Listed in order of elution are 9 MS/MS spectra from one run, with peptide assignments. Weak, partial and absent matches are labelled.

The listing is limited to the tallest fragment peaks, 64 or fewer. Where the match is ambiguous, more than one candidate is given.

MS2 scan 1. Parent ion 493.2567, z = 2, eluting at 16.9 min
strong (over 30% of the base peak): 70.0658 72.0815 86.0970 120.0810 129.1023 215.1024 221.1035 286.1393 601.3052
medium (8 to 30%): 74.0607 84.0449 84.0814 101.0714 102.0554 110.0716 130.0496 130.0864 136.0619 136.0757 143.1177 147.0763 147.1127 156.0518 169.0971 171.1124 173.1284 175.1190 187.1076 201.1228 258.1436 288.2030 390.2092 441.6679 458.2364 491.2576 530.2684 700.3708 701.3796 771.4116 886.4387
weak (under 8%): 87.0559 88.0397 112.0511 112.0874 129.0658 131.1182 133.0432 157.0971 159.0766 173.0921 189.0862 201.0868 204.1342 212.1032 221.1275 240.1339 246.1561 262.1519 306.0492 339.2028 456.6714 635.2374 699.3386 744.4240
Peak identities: 175.1190 -> y1 +R, 530.2684 -> y5, 601.3052 -> y6 +A, 700.3708 -> y7 +V, 771.4116 -> y8 +A, 886.4387 -> y9 +D, 215.1024 -> b2 +VD, 286.1393 -> b3 +A, 187.1076 -> a2, 258.1436 -> a3, 70.0658 -> P immonium, 72.0815 -> V immonium, 87.0559 -> N immonium, 88.0397 -> D immonium, 112.0874 -> R-NH3 immonium
ID: VDAVANSGPR
Match probability: 0.99
Termini: one end was not made by the enzyme
Residues whose order the peaks leave open: N6-P9

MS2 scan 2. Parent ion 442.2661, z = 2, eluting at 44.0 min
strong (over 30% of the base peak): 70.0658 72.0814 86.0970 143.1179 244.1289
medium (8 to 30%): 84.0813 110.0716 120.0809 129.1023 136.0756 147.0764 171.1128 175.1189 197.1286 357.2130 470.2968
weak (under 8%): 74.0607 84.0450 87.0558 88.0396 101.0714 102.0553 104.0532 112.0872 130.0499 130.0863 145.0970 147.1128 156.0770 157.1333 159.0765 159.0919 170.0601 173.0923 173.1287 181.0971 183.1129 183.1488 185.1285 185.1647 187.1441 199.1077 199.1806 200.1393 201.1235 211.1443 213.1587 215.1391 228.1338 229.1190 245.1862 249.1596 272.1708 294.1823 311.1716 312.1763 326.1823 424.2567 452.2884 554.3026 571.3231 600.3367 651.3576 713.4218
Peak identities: 147.0764 -> y1 +Q, 244.1289 -> y2 +P, 357.2130 -> y3 +I, 600.3367 -> y5 +DK, 713.4218 -> y6 +L, 171.1128 -> b2 +AV, 130.0499 -> y1-NH3, 143.1179 -> a2, 183.1488 -> internal IP-CO, 185.1647 -> internal VL-CO, 201.1235 -> internal LD-CO, 211.1443 -> internal IP, 213.1587 -> internal VL, 229.1190 -> internal LD, 470.2968 -> internal LDKI, 70.0658 -> P immonium, 72.0814 -> V immonium, 84.0450 -> Q-NH3 immonium, 84.0813 -> K-NH3 immonium, 86.0970 -> L/I immonium, 88.0396 -> D immonium, 101.0714 -> Q immonium
ID: AVLDKIPQ
Match probability: 0.90
Termini: one end was not made by the enzyme
Residues whose order the peaks leave open: A1-V2, D4-K5

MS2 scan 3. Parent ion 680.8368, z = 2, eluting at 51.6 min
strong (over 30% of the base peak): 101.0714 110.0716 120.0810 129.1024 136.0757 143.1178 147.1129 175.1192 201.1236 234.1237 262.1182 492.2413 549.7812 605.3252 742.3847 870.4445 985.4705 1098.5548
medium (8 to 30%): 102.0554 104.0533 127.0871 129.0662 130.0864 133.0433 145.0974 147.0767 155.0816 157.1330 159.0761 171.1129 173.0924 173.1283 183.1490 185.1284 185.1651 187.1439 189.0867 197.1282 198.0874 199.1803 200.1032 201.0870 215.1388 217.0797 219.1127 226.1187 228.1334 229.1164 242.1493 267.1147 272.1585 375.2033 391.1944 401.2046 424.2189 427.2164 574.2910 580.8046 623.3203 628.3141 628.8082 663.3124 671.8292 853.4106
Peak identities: 175.1192 -> y1 +R, 391.1944 -> y3 +SE, 492.2413 -> y4 +T, 605.3252 -> y5 +L, 742.3847 -> y6 +H, 870.4445 -> y7 +Q, 985.4705 -> y8 +D, 1098.5548 -> y9 +L, 549.7812 -> y9^2, 623.3203 -> y10^2 +F, 262.1182 -> b2 +NF, 375.2033 -> b3 +L, 853.4106 -> y7-NH3, 427.2164 -> y7-NH3^2, 234.1237 -> a2, 671.8292 -> p-NH3^2, 187.1439 -> internal LT-CO, 189.0867 -> internal TS, 197.1282 -> internal LT-H2O, 201.1236 -> internal LD-CO, 215.1388 -> internal LT, 229.1164 -> internal LD, 101.0714 -> Q immonium, 102.0554 -> E immonium, 110.0716 -> H immonium, 120.0810 -> F immonium
ID: NFLDQHLTSER isolated at M+1
Match probability: 0.99
Residues whose order the peaks leave open: S9-E10

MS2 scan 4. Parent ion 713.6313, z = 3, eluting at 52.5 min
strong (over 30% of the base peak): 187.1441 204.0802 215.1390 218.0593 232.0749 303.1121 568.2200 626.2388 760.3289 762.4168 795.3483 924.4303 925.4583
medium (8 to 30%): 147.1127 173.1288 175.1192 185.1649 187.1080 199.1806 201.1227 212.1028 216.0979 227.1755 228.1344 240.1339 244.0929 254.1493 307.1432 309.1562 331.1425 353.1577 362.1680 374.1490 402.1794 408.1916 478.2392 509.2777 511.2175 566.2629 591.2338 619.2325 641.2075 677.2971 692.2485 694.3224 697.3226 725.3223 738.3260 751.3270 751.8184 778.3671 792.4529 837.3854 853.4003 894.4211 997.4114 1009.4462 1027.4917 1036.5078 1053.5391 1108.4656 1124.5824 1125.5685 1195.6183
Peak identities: 147.1127 -> y1 +K, 307.1432 -> y2 +C[Carbamidomethyl], 408.1916 -> y3 +T, 568.2200 -> y4 +C[Carbamidomethyl], 738.3260 -> y6 +GI, 795.3483 -> y7 +G, 894.4211 -> y8 +V, 1009.4462 -> y9 +D, 760.3289 -> y14^2, 218.0593 -> b2 +GC[Carbamidomethyl], 331.1425 -> b3 +I, 402.1794 -> b4 +A, 619.2325 -> b6 +GC[Carbamidomethyl], 751.3270 -> y14-H2O^2, 751.8184 -> y14-NH3^2, 591.2338 -> a6, 228.1344 -> internal GGI, 309.1562 -> internal PPN, 511.2175 -> internal PPNSD, 626.2388 -> internal PPNSDD
ID: GC[Carbamidomethyl]IAGC[Carbamidomethyl]PPNSDDVGGIC[Carbamidomethyl]TC[Carbamidomethyl]K isolated at M+1
Match probability: 0.99
Residues whose order the peaks leave open: G1-C2, G5-C6, P7-D11, G15-I16

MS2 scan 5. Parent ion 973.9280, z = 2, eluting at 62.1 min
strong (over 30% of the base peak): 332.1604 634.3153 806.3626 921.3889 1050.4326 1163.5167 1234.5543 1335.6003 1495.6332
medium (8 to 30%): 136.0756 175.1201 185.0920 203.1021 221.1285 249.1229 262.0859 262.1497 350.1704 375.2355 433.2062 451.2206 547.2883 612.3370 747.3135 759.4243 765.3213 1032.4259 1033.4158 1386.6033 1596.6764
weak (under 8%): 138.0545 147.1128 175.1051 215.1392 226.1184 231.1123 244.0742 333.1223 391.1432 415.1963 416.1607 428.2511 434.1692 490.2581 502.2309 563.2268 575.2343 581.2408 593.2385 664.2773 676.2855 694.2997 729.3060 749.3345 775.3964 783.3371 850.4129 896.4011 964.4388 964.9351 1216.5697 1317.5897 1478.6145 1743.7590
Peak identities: 175.1201 -> y1 +R, 262.1497 -> y2 +S, 375.2355 -> y3 +L, 490.2581 -> y4 +D, 547.2883 -> y5 +G, 634.3153 -> y6 +S, 749.3345 -> y7 +D, 806.3626 -> y8 +G, 921.3889 -> y9 +D, 1050.4326 -> y10 +E, 1163.5167 -> y11 +I, 1234.5543 -> y12 +A, 1335.6003 -> y13 +T, 1495.6332 -> y14 +C[Carbamidomethyl], 1596.6764 -> y15 +T, 1743.7590 -> y16 +F, 203.1021 -> b2 +TT, 350.1704 -> b3 +F, 451.2206 -> b4 +T, 783.3371 -> b7 +C[Carbamidomethyl]TA, 1032.4259 -> y10-H2O, 1033.4158 -> y10-NH3, 1317.5897 -> y13-H2O, 1478.6145 -> y14-NH3, 185.0920 -> b2-H2O, 332.1604 -> b3-H2O, 433.2062 -> b4-H2O, 593.2385 -> b5-H2O, 765.3213 -> b7-H2O, 175.1051 -> a2, 221.1285 -> internal TF-CO, 231.1123 -> internal TF-H2O, 244.0742 -> internal TC[Carbamidomethyl]-H2O, 249.1229 -> internal TF, 262.0859 -> internal TC[Carbamidomethyl], 333.1223 -> internal C[Carbamidomethyl]TA, 434.1692 -> internal TC[Carbamidomethyl]TA
ID: TTFTC[Carbamidomethyl]TAIEDGDSGDLSR isolated at M+1
Match probability: 0.99
Residues whose order the peaks leave open: none

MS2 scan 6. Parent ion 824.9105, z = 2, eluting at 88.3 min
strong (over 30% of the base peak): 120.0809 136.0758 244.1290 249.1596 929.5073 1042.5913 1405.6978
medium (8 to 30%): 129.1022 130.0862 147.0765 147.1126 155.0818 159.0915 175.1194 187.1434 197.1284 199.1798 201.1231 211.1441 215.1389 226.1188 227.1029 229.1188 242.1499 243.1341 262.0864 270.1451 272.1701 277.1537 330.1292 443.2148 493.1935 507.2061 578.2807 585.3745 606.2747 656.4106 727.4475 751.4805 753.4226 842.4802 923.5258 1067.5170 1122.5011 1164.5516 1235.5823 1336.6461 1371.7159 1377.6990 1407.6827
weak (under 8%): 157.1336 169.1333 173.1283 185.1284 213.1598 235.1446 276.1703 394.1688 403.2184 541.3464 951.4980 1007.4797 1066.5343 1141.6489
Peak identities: 147.0765 -> y1 +Q, 244.1290 -> y2 +P, 1007.4797 -> y9, 1122.5011 -> y10 +D, 1235.5823 -> y11 +L, 1336.6461 -> y12 +T, 1407.6827 -> y13 +A, 242.1499 -> b3 +AGI, 1164.5516 -> b12, 1405.6978 -> b14 +IQ, 226.1188 -> y2-H2O, 227.1029 -> y2-NH3, 1377.6990 -> a14
ID: AGIATLDDNLASIQPQ plus a sodium ion in place of a proton (+21.982 Da), site not determined
Match probability: 0.45
Close rivals: AGIATLDDNLASLQPQ + a sodium ion in place of a proton (+21.982 Da) (site open), probability 0.45
I/L variants: identical fragment masses.

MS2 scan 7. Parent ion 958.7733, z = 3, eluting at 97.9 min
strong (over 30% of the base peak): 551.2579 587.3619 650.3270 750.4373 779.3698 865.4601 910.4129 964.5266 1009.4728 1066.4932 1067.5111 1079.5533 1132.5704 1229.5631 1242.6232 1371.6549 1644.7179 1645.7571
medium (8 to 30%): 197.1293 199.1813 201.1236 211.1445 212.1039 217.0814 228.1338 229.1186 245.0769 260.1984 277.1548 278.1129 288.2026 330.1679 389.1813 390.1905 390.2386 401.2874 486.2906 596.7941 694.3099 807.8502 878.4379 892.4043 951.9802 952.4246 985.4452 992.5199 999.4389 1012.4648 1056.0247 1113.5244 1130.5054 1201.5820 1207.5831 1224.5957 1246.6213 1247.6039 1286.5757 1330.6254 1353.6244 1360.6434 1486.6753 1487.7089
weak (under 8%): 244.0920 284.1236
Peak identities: 288.2026 -> y2 +IR, 401.2874 -> y3 +I, 587.3619 -> y4 +W, 750.4373 -> y5 +Y, 865.4601 -> y6 +D, 964.5266 -> y7 +V, 1079.5533 -> y8 +D, 1242.6232 -> y9 +Y, 1371.6549 -> y10 +E, 1486.6753 -> y11 +D, 229.1186 -> b2 +VE, 551.2579 -> b6, 650.3270 -> b7 +V, 779.3698 -> b8 +E, 390.1905 -> b8^2, 910.4129 -> b9 +M, 1009.4728 -> b10 +V, 1066.4932 -> b11 +G, 1229.5631 -> b12 +Y, 1286.5757 -> b13 +G, 694.3099 -> b14^2 +T, 1224.5957 -> y9-H2O, 1353.6244 -> y10-H2O, 892.4043 -> b9-H2O, 201.1236 -> a2, 952.4246 -> p-H2O^3, 217.0814 -> internal TD, 244.0920 -> internal EGG, 245.0769 -> internal DE, 278.1129 -> internal GYG
ID: VEGGHAVEMVGYGTDEYDVDYWIIR isolated at M+1
Match probability: 0.99
Residues whose order the peaks leave open: V1-E2, G3-A6, I24-R25

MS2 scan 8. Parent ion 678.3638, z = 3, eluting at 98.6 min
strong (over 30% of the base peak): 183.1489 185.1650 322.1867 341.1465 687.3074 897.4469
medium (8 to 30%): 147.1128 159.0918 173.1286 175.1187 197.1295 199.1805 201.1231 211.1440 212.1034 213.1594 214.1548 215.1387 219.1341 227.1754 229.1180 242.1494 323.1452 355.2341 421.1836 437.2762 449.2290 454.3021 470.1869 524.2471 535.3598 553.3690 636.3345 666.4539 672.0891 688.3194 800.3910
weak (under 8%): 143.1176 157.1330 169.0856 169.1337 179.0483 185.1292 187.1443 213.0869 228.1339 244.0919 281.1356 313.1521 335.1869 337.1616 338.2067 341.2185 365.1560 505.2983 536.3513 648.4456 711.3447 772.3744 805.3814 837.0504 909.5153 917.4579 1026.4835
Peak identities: 175.1187 -> y1 +R, 322.1867 -> y2 +F, 524.2471 -> y4 +SD, 687.3074 -> y5 +Y, 800.3910 -> y6 +I, 897.4469 -> y7 +P, 449.2290 -> y7^2, 1026.4835 -> y8 +E, 242.1494 -> b2 +QI, 355.2341 -> b3 +I, 454.3021 -> b4 +V, 553.3690 -> b5 +V, 666.4539 -> b6 +L, 338.2067 -> b3-NH3, 437.2762 -> b4-NH3, 535.3598 -> b5-H2O, 648.4456 -> b6-H2O, 214.1548 -> a2, 183.1489 -> internal LP-CO, 185.1650 -> internal IV-CO, 199.1805 -> internal II-CO, 211.1440 -> internal LP, 212.1034 -> internal PN, 213.1594 -> internal IV, 227.1754 -> internal II, 244.0919 -> internal NE, 341.1465 -> internal PNE, 470.1869 -> internal PNEE
ID: QIIVVLPNEEPIYSDFR isolated at M+1
Match probability: 0.99
Residues whose order the peaks leave open: Q1-I2, P7-E9, S14-D15

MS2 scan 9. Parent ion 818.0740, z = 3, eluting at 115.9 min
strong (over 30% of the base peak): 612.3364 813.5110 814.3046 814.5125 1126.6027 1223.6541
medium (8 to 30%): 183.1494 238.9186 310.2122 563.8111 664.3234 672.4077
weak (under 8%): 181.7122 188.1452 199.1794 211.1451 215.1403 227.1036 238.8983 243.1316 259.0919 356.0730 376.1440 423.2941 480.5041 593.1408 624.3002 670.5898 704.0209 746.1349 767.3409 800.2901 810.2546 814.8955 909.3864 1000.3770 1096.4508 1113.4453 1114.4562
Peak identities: 672.4077 -> y6, 1126.6027 -> y10, 563.8111 -> y10^2, 1223.6541 -> y11 +P, 612.3364 -> y11^2, 211.1451 -> b2 +IP, 1113.4453 -> b10, 183.1494 -> a2, 227.1036 -> internal PE, 1114.4562 -> b10 isotope
ID: IPDYYDMGSALPPEDIEAILAR isolated at M+3
Match probability: 0.60

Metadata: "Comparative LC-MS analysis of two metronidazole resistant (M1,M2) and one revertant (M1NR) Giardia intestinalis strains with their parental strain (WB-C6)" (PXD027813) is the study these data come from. The sample was taken from Giardia lamblia ATCC 50803. Sample conditions: material: trophozoite cells; medium: TYI-S-33; strain: WB-C6; genotype: parental, metronidazole sensitive. The protease here was trypsin. Fragmentation: HCD; instrument: Q Exactive Plus.